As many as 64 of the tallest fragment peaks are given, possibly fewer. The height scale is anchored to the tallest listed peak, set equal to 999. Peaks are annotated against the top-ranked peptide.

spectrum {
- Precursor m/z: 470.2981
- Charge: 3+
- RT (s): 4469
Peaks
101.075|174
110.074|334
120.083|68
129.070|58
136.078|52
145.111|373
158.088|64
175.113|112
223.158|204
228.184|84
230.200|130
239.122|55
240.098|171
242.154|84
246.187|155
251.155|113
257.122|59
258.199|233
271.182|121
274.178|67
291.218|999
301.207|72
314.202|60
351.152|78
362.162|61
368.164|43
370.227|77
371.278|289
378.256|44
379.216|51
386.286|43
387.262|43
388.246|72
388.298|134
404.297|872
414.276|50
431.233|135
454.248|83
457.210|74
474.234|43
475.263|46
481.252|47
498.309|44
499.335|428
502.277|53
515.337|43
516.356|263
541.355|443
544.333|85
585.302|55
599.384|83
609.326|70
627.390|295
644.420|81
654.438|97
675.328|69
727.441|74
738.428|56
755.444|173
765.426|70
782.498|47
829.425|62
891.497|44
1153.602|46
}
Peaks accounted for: 291.218: y1, 404.297: y2, 541.355: y3, 499.335: b3, 110.074: immonium H, 627.390: b4, 371.278: b2, 755.444: b5, 230.200: a1, 271.182: y3^2, 654.438: y4, 257.122: int QQ, 738.428: b5-NH3, 782.498: y5, 386.286: y2-H2O
Potential peptides:
1. (+144.10)-ILQQQIHLK(+144.10): very high, 99%
Molecular formula: C59[13C]6H113N17[15N]2O15 | Theoretical neutral mass: 1407.8806 Da | Precursor mass error: -5.7 ppm | Intensity explained: 50% | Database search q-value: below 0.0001 | From protein: Uncharacterized protein (DN052_00450, A0A2W1KQN0) | Species: Acidithiobacillus ferrooxidans

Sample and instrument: The origin of the sample is Acidithiobacillus ferrooxidans ATCC 53993. Cells washed, sonicated; proteins precipitated, reduced (TCEP), alkylated (MMTS), trypsin-digested, iTRAQ 4-plex labelled (114 control, 115 adapted 100 mM CdSO4, 116 75 mM CdSO4 shock), pooled; nanoLC C18 250 min gradient, TripleTOF 5600 IDA. Conditions of this sample: strain: ATCC 53993; material: cells; itraq mix: control (114), adapted to 100 mM CdSO4 (115), 60 min shock in 75 mM CdSO4 (116). Digestion: trypsin. Instrument: TripleTOF 5600.